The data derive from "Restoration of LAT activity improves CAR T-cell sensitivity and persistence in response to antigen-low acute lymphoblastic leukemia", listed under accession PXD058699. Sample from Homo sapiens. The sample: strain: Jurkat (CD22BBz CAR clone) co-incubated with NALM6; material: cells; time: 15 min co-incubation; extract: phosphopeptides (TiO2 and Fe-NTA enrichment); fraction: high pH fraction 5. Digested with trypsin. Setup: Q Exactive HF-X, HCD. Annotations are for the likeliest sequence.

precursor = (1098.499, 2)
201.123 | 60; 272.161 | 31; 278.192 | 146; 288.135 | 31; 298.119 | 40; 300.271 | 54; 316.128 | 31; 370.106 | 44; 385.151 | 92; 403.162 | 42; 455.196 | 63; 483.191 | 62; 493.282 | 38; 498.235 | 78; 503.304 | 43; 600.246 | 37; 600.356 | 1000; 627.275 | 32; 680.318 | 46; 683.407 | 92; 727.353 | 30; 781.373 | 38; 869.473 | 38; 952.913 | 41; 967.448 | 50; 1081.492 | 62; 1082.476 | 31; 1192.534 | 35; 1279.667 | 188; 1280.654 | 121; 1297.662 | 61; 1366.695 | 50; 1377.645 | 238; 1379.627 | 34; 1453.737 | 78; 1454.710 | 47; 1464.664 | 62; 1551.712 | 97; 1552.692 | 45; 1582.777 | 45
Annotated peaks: [(201.12, "int SL"), (278.19, "y2+"), (288.14, "a2+"), (298.12, "b2-H2O+"), (316.13, "b2+"), (385.15, "b3-H2O+"), (403.16, "b3+"), (498.24, "b4-H2O+"), (503.30, "y4+"), (600.36, "y5+"), (627.28, "b5-H2O+"), (680.32, "y11-H2O++"), (781.37, "y6+"), (869.47, "y7-H3PO4+"), (967.45, "y7+"), (1081.49, "y8+"), (1192.53, "y9-NH3+"), (1279.67, "y11-H3PO4+"), (1366.70, "y12-H3PO4+"), (1377.65, "y11+"), (1453.74, "y13-H3PO4+"), (1464.66, "y12+"), (1551.71, "y13+"), (1582.78, "y14-H3PO4+")]
Shortlist:
1. EWSLESSPAQNWT(+79.97)PPQPR(+6.02) - high
Modifications: phosphorylation on T13 and a heavy SILAC label on R18; Theoretical neutral mass: 2194.9780 Da; Measured neutral mass: 2194.983 Da; Order not shown by the fragments: E1-W2, L4-E5, P8-Q10, P15-Q16, P17-R18